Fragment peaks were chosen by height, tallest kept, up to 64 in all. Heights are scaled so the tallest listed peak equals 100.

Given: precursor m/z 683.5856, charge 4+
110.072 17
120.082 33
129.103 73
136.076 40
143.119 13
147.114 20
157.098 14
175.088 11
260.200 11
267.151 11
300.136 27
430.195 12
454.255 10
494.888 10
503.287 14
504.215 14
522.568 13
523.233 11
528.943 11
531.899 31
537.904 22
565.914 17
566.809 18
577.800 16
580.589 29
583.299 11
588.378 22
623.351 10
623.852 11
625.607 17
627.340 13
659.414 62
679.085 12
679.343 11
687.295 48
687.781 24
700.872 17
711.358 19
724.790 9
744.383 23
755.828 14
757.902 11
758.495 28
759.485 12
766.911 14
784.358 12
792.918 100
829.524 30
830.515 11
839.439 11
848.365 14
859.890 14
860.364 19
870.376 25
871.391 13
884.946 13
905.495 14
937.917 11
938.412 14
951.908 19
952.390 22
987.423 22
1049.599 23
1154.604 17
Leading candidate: GVGLTYATTPMGADHTAGYAVATNILK, carrying a calcium ion in place of two protons (+37.947 Da) at an undetermined site
ID confidence: low
Precursor neutral mass: 2730.313 Da
Annotation:
- 147.114: y1
- 260.200: y2
- 588.378: y5
- 659.414: y6
- 758.495: y7
- 829.524: y8
- 1049.599: y10
- 157.098: b2
- 755.828: b15^2
- 870.376: b18^2
- 951.908: b19^2
- 987.423: b20^2
- 129.103: a2
- 679.085: parent-H2O^4
- 679.343: parent-NH3^4
- 110.072: H immonium
- 136.076: Y immonium

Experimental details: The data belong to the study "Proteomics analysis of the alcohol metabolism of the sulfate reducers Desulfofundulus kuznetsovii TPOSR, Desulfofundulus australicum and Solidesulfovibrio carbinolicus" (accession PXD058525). Recorded for this sample: material: cells; genotype: wild type; treatment: electron donor: ethanol; dose: 20 mM; medium: sulfate basal medium with cobalt and vitamin B12; time: mid-exponential phase. The peptides result from digestion with trypsin. MS/MS on Orbitrap Exploris 480, fragmentation by HCD.